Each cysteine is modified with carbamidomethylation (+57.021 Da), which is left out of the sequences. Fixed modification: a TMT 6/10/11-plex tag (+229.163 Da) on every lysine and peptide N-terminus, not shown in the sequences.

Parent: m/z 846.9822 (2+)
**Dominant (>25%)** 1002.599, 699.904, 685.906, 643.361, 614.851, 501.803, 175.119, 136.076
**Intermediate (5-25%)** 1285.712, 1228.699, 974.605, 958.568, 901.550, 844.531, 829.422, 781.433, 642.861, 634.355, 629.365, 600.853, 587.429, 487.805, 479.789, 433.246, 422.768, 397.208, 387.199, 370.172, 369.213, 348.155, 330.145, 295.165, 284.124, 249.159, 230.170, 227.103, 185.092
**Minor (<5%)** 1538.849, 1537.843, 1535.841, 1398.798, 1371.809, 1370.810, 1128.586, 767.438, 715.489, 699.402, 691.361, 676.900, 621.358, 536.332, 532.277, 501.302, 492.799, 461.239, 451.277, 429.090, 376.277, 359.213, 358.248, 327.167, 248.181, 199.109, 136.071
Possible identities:
* KQEGTPEGLYL	99%
PTMs: only the fixed ones | Theoretical neutral mass: 1691.9500 Da | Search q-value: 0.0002 | Protein: 26S proteasome regulatory subunit 4 (Psmc1, P62193) | Taxon: Rattus norvegicus | Neutral mass: 1691.950 Da | Order taken from the database: P6-E7
Fragment ions: 295.165 [y2]; 691.361 [y6]; 587.429 [b1]; 715.489 [b2]; 844.531 [b3]; 901.550 [b4]; 1002.599 [b5]; 501.803 [b5^2]; 1228.699 [b7]; 614.851 [b7^2]; 1285.712 [b8]; 643.361 [b8^2]; 1398.798 [b9]; 699.904 [b9^2]; 781.433 [b10^2]; 492.799 [b5-H2O^2]; 634.355 [b8-H2O^2]; 974.605 [a5]; 1370.810 [a9]; 199.109 [internal-TP]; 227.103 [internal-PE]; 284.124 [internal-PEG]; 397.208 [internal-PEGL]; 136.076 [immonium Y]; 230.170 [tag ion]; 1371.809 [a9 isotope]

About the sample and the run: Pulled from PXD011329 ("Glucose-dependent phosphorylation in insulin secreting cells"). Species of origin: Rattus norvegicus. Recorded for this sample: strain: INS-1E; material: cell lysate; medium: Krebs-Ringer bicarbonate HEPES buffer; multiplexed conditions: high glucose 16.7 mM and low glucose 2.5 mM at 5, 30 and 60 min. The peptides come from proteins digested with trypsin. Tandem mass spectra were obtained on LTQ Orbitrap Elite.